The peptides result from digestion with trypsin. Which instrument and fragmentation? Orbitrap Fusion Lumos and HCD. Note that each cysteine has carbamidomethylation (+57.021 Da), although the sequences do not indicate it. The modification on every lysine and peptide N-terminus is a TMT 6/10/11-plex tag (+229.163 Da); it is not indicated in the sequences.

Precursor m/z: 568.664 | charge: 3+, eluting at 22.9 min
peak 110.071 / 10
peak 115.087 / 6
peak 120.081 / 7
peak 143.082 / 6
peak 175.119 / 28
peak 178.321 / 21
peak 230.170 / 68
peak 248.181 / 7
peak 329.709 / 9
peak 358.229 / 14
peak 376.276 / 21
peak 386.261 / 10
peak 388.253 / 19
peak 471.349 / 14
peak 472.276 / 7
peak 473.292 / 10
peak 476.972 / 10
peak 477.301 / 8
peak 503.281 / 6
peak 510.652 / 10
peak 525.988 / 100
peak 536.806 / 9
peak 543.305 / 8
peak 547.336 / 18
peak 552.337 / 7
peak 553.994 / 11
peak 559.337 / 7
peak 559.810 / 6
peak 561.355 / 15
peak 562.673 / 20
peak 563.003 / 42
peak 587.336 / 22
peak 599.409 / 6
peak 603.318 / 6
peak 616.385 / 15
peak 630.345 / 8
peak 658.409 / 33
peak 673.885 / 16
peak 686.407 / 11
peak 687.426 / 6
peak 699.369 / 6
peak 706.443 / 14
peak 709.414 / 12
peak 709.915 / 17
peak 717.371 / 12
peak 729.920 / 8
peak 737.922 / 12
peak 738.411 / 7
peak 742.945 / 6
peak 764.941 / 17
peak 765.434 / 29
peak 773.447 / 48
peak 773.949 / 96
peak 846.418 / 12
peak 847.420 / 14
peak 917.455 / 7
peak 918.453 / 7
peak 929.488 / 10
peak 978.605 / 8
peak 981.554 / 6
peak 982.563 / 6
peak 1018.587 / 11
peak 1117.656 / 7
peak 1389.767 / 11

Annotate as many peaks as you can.
175.12: y1 +R, 388.25: y5++, 1018.59: y7 +NE, 1117.66: y8 +V, 559.34: y8++, 673.89: y10++ +TQ, 358.23: b1 +Q, 587.34: b3 +TQ, 686.41: b4 +V, 929.49: b6 +NE, 729.92: b9++ +ATK, 765.43: b10++ +A, 658.41: a4, 230.17: tag ion

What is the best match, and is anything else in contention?
QTQVNEATKAR, probability 99%

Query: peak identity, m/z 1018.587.
Assignment for m/z 1018.587: y7, i.e. the last 7 residues (NEATKAR), charge 1+.

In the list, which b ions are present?
b1, b3, b4, b6, b9 and b10.